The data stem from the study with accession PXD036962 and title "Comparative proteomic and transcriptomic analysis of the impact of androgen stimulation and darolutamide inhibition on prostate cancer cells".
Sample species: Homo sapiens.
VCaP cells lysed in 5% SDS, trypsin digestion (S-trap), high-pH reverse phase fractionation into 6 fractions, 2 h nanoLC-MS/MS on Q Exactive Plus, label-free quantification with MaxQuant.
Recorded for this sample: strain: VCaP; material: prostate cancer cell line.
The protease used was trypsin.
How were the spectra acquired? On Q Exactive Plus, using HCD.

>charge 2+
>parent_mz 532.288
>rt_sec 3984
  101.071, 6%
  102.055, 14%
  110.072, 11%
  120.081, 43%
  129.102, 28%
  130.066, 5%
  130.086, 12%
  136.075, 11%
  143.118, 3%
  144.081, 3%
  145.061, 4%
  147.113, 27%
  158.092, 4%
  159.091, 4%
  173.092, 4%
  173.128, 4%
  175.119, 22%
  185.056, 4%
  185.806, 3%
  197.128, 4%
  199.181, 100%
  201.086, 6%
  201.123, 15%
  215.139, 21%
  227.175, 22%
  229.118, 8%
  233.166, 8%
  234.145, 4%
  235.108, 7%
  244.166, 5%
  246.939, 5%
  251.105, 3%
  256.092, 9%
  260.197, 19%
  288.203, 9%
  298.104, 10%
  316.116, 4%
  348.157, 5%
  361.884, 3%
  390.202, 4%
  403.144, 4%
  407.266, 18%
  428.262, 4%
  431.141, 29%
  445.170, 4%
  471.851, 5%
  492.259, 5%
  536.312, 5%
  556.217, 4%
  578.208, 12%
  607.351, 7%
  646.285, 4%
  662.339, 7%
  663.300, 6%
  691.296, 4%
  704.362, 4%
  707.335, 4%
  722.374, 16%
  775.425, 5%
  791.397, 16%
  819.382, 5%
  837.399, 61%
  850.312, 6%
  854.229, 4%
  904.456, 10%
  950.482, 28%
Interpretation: ILDS[+27.9949]AEFIK
Estimated confidence: fairly high
Modifications: formylation on S4
Monoisotopic mass: 1062.5597 Da
Intensity explained: 65%
Backbone bonds with an ion: 8 of 8
Source protein: General transcription factor II-I (GTF2I, P78347)
Protein positions: 929-937
Organism: Homo sapiens
Neutral mass: 1062.561 Da
Peak identities: 147.113 [y1], 260.197 [y2], 407.266 [y3], 536.312 [y4], 607.351 [y5], 722.374 [y6], 837.399 [y7], 950.482 [y8], 227.175 [b2], 129.102 [y1-H2O], 130.086 [y1-NH3], 704.362 [y6-H2O], 819.382 [y7-H2O], 199.181 [a2], 173.092 [internal AE-CO], 201.086 [internal AE], 201.123 [internal LD-CO], 229.118 [internal LD], 298.104 [internal S[+27.9949]AE-H2O], 316.116 [internal S[+27.9949]AE], 348.157 [internal AEF], 390.202 [internal EFI], 431.141 [internal DS[+27.9949]AE], 102.055 [imm E], 120.081 [imm F]